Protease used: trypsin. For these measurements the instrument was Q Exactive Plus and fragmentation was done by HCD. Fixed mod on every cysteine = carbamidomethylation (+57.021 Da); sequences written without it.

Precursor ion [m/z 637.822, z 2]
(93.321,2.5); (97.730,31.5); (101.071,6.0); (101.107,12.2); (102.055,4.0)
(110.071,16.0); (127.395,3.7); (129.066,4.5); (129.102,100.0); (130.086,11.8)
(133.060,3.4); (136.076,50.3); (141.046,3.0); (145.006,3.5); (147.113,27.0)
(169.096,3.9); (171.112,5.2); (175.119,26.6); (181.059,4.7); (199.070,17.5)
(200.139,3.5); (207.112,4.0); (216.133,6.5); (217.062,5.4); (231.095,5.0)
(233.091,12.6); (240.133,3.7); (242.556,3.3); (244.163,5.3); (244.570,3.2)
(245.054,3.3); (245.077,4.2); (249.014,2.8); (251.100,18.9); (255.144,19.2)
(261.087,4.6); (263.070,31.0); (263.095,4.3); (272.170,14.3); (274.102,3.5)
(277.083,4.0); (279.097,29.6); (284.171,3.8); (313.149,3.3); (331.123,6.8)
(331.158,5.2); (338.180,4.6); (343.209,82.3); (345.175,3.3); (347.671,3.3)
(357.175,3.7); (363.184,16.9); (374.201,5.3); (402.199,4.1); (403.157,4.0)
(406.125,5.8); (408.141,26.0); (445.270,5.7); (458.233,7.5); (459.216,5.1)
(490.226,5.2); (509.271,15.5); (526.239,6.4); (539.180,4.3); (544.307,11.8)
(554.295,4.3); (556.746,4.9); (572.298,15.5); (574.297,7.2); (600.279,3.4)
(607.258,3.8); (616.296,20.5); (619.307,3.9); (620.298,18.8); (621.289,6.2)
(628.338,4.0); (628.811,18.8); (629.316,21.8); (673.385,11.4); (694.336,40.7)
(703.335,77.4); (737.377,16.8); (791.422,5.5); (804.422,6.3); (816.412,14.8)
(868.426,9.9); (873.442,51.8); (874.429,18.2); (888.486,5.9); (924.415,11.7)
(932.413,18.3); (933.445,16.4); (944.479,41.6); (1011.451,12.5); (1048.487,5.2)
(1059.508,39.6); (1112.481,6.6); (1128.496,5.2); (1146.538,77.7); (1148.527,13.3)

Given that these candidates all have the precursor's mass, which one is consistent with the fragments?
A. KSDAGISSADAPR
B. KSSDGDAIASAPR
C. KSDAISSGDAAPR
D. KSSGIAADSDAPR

Choose A, KSDAGISSADAPR. Matches among the b and y ions: 16 for A, 6 for B, 11 for C and 8 for D.

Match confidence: 0.99
Fragment annotation: 101.07 = int. AG-CO, 101.11 = a1, 129.07 = int. AG, 169.10 = int. AP, 171.11 = int. GI, 175.12 = y1, 216.13 = b2, 255.14 = y2-NH3, 272.17 = y2, 274.10 = int. SDA, 313.15 = b3-H2O, 331.12 = int. SDAG, 331.16 = b3, 343.21 = y3, 345.18 = int. GISS, 357.18 = int. DAGI, 374.20 = a4, 402.20 = b4, 458.23 = y4, 459.22 = b5, 544.31 = a6, 554.30 = b6-H2O, 572.30 = b6, 616.30 = y6, 628.81 = precursor-H2O^2, 629.32 = precursor-NH3^2, 703.34 = y7, 816.41 = y8, 873.44 = y9, 944.48 = y10, 1059.51 = y11, 1146.54 = y12
Likely co-fragmented peptide: YDEMVESM(+15.99)KK [z=2] - 147.11 = y1, 279.10 = b2, 408.14 = b3, 509.27 = y4, 539.18 = b4, 868.43 = y7